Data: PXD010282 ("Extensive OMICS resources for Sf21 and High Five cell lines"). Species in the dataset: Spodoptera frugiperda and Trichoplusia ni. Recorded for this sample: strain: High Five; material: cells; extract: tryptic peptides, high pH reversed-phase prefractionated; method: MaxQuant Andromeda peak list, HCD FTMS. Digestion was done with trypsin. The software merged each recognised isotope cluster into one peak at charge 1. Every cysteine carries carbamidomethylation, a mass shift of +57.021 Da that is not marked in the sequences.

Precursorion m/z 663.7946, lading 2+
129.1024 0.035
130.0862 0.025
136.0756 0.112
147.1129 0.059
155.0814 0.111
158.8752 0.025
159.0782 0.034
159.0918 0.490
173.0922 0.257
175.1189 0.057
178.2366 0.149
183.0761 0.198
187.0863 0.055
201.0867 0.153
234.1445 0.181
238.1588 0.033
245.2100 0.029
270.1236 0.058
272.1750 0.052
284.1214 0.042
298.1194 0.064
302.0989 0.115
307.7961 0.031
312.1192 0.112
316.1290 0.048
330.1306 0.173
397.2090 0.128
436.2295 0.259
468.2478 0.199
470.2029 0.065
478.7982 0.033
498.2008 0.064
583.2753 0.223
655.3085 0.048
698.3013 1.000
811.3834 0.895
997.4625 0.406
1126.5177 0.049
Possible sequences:
#1 EAEWIDDAYSK [99%]
Molecular formula: C59H83N13O22
Share of listed intensity explained: 82%
Cleavages seen: 9 of 10
Protein match: Uncharacterized protein LOC113494126 isoform X1 (LOC113494126, A0A7E5VIJ3)
Taxon: Trichoplusia ni
Precursor neutral mass: 1325.575 Da
Order not fixed by the main ion series: E1-A2
What each peak is:
y1 147.1129
y2 234.1445
y3 397.2090
y4 468.2478
y5 583.2753
y6 698.3013
y7 811.3834
y8 997.4625
y9 1126.5177
b2 201.0867
b3 330.1306
y1-18 129.1024
y1-17 130.0862
b2-18 183.0761
b3-18 312.1192
b4-18 498.2008
a2 173.0922
int(EW-18) 298.1194
int(DDA) 302.0989
int(EW) 316.1290
imm. Y 136.0756
imm. W 159.0918